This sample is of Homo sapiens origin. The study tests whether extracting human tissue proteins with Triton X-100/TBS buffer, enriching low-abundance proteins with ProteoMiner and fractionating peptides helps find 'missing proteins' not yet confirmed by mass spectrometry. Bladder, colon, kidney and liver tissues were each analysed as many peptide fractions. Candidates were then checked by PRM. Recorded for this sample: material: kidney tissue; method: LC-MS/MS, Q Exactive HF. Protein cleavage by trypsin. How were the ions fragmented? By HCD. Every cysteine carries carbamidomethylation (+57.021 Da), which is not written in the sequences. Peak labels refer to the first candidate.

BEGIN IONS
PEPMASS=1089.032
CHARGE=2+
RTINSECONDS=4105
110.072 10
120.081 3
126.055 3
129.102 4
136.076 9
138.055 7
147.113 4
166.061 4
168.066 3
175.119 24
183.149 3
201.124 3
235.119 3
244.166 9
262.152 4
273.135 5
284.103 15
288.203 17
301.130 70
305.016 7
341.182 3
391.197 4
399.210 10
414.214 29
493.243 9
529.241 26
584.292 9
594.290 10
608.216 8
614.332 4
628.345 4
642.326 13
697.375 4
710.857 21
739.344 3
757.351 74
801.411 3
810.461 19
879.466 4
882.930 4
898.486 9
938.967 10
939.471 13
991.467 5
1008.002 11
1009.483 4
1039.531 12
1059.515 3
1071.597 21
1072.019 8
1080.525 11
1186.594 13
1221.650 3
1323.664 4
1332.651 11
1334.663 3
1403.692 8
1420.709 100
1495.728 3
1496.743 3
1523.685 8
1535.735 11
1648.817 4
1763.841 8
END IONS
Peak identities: Imm-H 110.072, Imm-F 120.081, Imm-Y 136.076, y1 175.119, internal-PH 235.119, y2 262.152, a2 273.135, b2 301.130, y3 399.210, b3 414.214, b4 529.241, y5 584.292, a5 614.332, b5 642.326, y6 697.375, y12^2 710.857, b6-H2O 739.344, b6 757.351, y7 810.461, y16^2 938.967, y16^2 M+1 939.471, b8 991.467, y9 1039.531, parent-NH3^2 1080.525, y10 1186.594, y11 1323.664, y12-NH3 1403.692, y12 1420.709, y13 1535.735, y14 1648.817, y15 1763.841
Plausible peptides:
1. YHIDLDPHFNDILGQHSR (0.99)
Chemical formula: C97H141N29O29 | Calculated monoisotopic mass: 2176.0450 Da | Matched intensity: 71% | Protein: Casein kinase II subunit alpha' (CSNK2A2, P19784) | Residues: 262-279